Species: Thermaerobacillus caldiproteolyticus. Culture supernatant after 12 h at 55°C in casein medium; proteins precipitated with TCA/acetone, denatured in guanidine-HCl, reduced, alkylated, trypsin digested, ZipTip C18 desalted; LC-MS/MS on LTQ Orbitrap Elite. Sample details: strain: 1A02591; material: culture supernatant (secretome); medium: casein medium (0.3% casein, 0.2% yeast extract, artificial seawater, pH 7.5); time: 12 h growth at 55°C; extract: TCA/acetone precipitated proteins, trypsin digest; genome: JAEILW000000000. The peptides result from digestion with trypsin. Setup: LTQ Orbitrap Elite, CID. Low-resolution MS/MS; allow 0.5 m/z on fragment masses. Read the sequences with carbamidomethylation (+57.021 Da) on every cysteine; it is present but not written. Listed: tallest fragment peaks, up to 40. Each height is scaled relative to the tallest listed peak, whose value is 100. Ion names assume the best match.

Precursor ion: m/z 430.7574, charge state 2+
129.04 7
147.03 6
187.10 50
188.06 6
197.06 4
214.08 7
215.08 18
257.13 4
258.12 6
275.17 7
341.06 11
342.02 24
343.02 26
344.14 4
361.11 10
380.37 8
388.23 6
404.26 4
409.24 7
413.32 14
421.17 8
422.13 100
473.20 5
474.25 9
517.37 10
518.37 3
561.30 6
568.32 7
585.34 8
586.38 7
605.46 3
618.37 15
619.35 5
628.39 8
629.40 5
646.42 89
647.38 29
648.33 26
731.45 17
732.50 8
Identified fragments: y1 (147.03), y2 (275.17), y3 (388.23), y4 (517.37), y5 (646.42), y6^2+ (380.37), b2 (215.08), b4 (473.20), b5 (586.38), y1-18 (129.04), y2-17 (258.12), y5-18 (628.39), b5-18 (568.32), a2 (187.10), precursor-18^2+ (422.13), y4 M+1 (518.37), y5 M+1 (647.38)
Top candidate: TLEEIKK
Reliability: 99%
Mods: none | Precursor error: -1.4 ppm | Explained intensity: 61% | Backbone bonds with an ion: 6 of 6 | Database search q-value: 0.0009 | Species: Thermaerobacillus caldiproteolyticus